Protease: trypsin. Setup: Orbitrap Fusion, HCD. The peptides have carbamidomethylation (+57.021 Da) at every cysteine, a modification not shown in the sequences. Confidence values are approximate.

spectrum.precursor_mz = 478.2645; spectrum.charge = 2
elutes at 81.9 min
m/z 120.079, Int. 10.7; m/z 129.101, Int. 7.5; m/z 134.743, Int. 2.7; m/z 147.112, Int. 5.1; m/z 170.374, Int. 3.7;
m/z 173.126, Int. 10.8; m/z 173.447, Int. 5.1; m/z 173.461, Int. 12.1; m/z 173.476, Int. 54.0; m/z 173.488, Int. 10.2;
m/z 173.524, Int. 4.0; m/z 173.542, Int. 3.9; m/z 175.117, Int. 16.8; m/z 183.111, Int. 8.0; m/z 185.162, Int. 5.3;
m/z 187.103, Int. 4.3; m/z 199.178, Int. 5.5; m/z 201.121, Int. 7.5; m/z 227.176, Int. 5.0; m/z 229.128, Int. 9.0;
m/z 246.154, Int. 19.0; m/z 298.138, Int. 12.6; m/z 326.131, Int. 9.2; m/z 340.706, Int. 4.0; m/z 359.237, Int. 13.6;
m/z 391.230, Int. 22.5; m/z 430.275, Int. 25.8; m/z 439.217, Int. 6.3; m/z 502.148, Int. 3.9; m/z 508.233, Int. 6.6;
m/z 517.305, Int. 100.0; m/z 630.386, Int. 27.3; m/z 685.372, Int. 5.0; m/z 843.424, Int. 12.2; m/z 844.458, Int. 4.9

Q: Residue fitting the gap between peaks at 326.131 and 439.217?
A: Subtraction gives 113.086, which matches the residue mass of leucine or isoleucine (L/I) (113.084).

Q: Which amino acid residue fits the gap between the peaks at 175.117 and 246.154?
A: Gap 71.037: alanine (A), residue mass 71.037.

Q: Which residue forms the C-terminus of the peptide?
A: R = arginine.

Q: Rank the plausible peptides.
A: (pyro)-QDVLSAIAR
Conf.: 0.99

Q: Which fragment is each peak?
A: int LS-28 at 173.126 | y1 at 175.117 | int LS-18 at 183.111 | int LS at 201.121 | y2-17 at 229.128 | y2 at 246.154 | a3 at 298.138 | b3 at 326.131 | y3 at 359.237 | y4 at 430.275 | b4 at 439.217 | b5-18 at 508.233 | y5 at 517.305 | y6 at 630.386

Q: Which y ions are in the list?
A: y1, y2, y3, y4, y5 and y6.

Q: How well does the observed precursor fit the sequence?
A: Error +1.0 ppm vs. calculated m/z 478.2640.

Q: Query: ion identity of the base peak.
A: m/z 517.305 is due to y5, that is, the last 5 residues (SAIAR), charge 1+.